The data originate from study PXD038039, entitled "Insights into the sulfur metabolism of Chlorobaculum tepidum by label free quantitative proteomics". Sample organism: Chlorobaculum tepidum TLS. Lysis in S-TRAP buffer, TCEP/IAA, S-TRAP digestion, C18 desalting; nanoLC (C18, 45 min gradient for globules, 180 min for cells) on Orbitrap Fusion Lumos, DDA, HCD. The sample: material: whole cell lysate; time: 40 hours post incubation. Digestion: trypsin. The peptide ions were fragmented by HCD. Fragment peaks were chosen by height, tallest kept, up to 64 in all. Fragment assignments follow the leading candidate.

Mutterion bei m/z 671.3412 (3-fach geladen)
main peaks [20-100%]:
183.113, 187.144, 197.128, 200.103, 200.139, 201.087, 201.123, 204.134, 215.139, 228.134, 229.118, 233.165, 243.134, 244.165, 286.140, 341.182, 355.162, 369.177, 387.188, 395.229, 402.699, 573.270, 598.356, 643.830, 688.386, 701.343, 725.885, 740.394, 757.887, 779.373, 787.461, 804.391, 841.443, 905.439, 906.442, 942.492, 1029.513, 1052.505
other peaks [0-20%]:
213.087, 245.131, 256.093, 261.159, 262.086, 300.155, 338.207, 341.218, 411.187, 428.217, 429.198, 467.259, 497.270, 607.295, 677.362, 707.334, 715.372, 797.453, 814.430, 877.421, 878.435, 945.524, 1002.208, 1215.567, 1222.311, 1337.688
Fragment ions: 204.134: y2 +GK; 707.334: y6; 804.391: y7 +P; 402.699: y7++; 905.439: y8 +T; 1052.505: y9 +F; 1215.567: y10 +Y; 228.134: b2 +QV; 341.218: b3 +L; 598.356: b6 +SGI; 797.453: b8 +AQ; 740.394: y7-CH4SO; 841.443: y8-CH4SO; 467.259: b5-H2O; 200.139: a2; 355.162: PEQ internal; 906.442: y8 isotope
Interpretation: QVLSGIAQYFTPEQM(ox)VGK - confident, 98%
PTMs: oxidation on M15 | Molecular formula: C90H142N22O28S | Monoisotopic mass: 2011.0085 Da | Error: -3.3 ppm | Share of listed intensity explained: 31% | Backbone bonds with an ion: 9 of 17 | Source protein: Methionine--tRNA ligase (metG, P59077) | Order not shown by the fragments: Q1-V2, S4-I6, A7-Q8, E13-V16, G17-K18